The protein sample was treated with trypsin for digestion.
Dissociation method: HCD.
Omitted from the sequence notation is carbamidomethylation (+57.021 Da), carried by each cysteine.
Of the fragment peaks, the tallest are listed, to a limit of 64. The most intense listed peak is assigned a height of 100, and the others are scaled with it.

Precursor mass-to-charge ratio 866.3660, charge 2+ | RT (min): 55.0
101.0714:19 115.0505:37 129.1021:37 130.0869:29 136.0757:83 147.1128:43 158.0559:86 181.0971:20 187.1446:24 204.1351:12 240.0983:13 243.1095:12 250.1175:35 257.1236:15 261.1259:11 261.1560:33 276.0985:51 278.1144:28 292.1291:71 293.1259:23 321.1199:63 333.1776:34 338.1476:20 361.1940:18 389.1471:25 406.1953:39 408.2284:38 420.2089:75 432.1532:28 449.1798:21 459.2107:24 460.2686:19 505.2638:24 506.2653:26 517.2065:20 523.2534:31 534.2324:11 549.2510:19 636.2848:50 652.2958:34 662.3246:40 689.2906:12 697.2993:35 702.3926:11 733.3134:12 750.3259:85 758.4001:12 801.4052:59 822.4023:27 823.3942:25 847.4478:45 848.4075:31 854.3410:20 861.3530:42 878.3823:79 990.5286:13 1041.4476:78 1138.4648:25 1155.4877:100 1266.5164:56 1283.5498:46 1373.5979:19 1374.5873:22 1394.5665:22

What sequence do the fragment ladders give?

The precursor at m/z 866.3660, charge 2+, has a neutral mass of 1730.717 Da.

The y ions, taken from the C-terminus, build up from water plus a proton (19.018):
y1 147.1128: +128.0950 = K
y(n) 333.1776: +186.0648 = a gap (could be W, or A + D, or E + G, in either order)
y(n) 420.2089: +87.0313 = S
y(n) 549.2510: +129.0421 = E
y(n) 636.2848: +87.0338 = S
y(n) 750.3259: +114.0411 = N
y(n) 878.3823: +128.0564 = Q
y(n) 1041.4476: +163.0653 = Y
y(n) 1155.4877: +114.0401 = N
y(n) 1283.5498: +128.0621 = Q
How far from the last y ion to MH+? 448.17 = a stretch that the mass alone does not identify

b fragments, read from the N-terminus, starting with one proton (1.007):
b1 158.0559: +157.0486 = N with the terminal +43.01
b2 321.1199: +163.0640 = Y
b3 449.1798: +128.0599 = Q
b(n) 854.3410: +405.1612 = a stretch that the mass alone does not identify

Partial sequence: (carb)-NYQQNYQNSES[186.0648]K.

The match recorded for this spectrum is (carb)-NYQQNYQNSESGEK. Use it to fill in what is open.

GE accounts for the 186.0648 gap (calc. 186.064).
The peptide's calculated mass is 1730.713 Da.

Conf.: 99%
Peak annotations:
147.1128  y1
333.1776  y3
420.2089  y4
549.2510  y5
636.2848  y6
750.3259  y7
878.3823  y8
1041.4476  y9
1155.4877  y10
1283.5498  y11
158.0559  b1
321.1199  b2
449.1798  b3
854.3410  b6
129.1021  y1-H2O
130.0869  y1-NH3
861.3530  y8-NH3
1138.4648  y10-NH3
1266.5164  y11-NH3
697.2993  y12-H2O++
432.1532  b3-NH3
293.1259  a2
243.1095  internal-QN
250.1175  internal-NY-CO
257.1236  internal-QQ
278.1144  internal-NY
292.1291  internal-YQ
534.2324  internal-YQQN
101.0714  imm(Q)
136.0757  imm(Y)